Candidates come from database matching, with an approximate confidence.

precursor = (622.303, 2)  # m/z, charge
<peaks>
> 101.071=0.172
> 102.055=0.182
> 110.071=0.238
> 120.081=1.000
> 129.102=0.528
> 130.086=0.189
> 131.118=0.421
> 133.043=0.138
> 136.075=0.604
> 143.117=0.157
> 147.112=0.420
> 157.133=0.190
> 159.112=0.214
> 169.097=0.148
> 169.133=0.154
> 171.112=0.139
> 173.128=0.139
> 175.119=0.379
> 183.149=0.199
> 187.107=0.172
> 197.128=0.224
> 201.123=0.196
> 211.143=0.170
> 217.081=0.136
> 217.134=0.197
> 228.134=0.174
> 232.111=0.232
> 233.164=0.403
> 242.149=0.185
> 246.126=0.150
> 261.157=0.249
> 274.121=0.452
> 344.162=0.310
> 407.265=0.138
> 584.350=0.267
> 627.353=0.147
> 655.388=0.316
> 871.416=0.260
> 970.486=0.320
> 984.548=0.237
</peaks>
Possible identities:
1. IC[+57.0215]VEDGYFLK 99%
Mods: carbamidomethylation on C2; Calculated mass: 1242.5955 Da; Matched intensity: 43%; Cleavages seen: 5 of 9; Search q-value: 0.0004; Taxon: Arabidopsis thaliana; Neutral mass: 1242.591 Da; Residues whose order the peaks leave open: I1-C2, E4-D5, G6-Y7, F8-L9
Peak labels:
<peaks>
> 101.071=0.172 (unknown)
> 102.055=0.182 (imm(E))
> 110.071=0.238 (unknown)
> 120.081=1.000 (imm(F))
> 129.102=0.528 (y1-H2O)
> 130.086=0.189 (y1-NH3)
> 131.118=0.421 (unknown)
> 133.043=0.138 (imm(C(cam)))
> 136.075=0.604 (imm(Y))
> 143.117=0.157 (unknown)
> 147.112=0.420 (y1)
> 157.133=0.190 (unknown)
> 159.112=0.214 (unknown)
> 169.097=0.148 (unknown)
> 169.133=0.154 (unknown)
> 171.112=0.139 (unknown)
> 173.128=0.139 (unknown)
> 175.119=0.379 (unknown)
> 183.149=0.199 (unknown)
> 187.107=0.172 (unknown)
> 197.128=0.224 (unknown)
> 201.123=0.196 (unknown)
> 211.143=0.170 (unknown)
> 217.081=0.136 (unknown)
> 217.134=0.197 (unknown)
> 228.134=0.174 (unknown)
> 232.111=0.232 (unknown)
> 233.164=0.403 (unknown)
> 242.149=0.185 (unknown)
> 246.126=0.150 (a2)
> 261.157=0.249 (unknown)
> 274.121=0.452 (b2)
> 344.162=0.310 (unknown)
> 407.265=0.138 (y3)
> 584.350=0.267 (unknown)
> 627.353=0.147 (y5)
> 655.388=0.316 (unknown)
> 871.416=0.260 (y7)
> 970.486=0.320 (y8)
> 984.548=0.237 (unknown)
</peaks>

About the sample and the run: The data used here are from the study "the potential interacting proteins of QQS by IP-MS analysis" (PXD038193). Species: Arabidopsis thaliana. Experimental condition: material: anthers; time: flower stage 12-15; genotype: QQS overexpression (35S:QQS-Flag); extract: anti-FLAG immunoprecipitation. The protein sample was treated with trypsin for digestion. How were the spectra acquired? On LTQ, using HCD.